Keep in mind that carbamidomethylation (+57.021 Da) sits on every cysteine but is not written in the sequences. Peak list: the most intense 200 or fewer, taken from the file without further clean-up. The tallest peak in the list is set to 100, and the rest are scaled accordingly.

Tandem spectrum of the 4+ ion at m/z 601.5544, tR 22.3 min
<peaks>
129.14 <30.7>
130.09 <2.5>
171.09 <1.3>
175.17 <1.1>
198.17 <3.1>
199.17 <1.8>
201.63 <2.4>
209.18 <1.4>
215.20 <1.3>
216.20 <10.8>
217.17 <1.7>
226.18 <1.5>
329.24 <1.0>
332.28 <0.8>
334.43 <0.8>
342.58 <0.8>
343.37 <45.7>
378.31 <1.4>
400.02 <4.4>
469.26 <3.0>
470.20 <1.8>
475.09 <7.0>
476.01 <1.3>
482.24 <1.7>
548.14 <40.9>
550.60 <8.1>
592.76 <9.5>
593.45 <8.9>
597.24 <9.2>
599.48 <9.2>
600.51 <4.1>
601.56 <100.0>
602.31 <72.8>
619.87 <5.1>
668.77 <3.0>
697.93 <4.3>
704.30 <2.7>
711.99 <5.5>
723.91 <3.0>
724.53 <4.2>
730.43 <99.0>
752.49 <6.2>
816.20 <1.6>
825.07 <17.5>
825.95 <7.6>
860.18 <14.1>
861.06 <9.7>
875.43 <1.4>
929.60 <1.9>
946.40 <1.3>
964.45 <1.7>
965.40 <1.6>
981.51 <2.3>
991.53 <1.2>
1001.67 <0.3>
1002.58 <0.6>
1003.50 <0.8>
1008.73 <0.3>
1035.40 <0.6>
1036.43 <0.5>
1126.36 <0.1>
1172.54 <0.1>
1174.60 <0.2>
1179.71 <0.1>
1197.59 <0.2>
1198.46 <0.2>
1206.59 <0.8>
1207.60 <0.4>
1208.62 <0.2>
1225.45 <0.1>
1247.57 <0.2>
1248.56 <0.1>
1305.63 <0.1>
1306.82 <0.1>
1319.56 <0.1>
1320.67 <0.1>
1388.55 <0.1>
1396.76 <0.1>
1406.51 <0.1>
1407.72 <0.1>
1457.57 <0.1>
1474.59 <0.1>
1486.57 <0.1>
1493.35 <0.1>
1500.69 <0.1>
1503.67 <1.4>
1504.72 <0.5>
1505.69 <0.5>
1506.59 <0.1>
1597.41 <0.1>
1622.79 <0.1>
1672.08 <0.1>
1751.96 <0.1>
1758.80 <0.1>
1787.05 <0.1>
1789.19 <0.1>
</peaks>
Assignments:
y3^2 +RAR: 201.63
y10^2: 599.48
y14^2: 825.07
y16^3 +HA: 619.87
y17^3 +F: 668.77
y18^3 +S: 697.93
y19^3 +P: 730.43
b2 +SK: 216.20
b9: 981.51
b15^2: 860.18
b2-H2O: 198.17
y14^3 or y9^2: 550.60
prec-H2O^4: 597.24
ID: SKPSFHAPEPKPHYDPADRAR (prob. 98%)
Formula: C107H159N33O31 | Monoisotopic mass: 2402.1880 Da | Backbone bonds with an ion: 9 of 20 | Measured neutral mass: 2402.188 Da | Residues whose order the peaks leave open: S1-K2, H6-A7, P8-E9, P10-K11, P12-D15, P16-D18, R19-R21

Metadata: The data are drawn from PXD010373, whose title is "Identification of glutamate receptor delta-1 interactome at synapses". Sample origin: Mus musculus. Sample details: strain: Swiss; material: brain synaptic membrane fraction; time: postnatal day 15; extract: immunoprecipitation, on-bead tryptic digest. The protein sample was treated with trypsin for digestion. The instrument was Orbitrap Fusion Lumos, and the fragmentation method was HCD. MS2 resolution: low (0.5 m/z tolerance).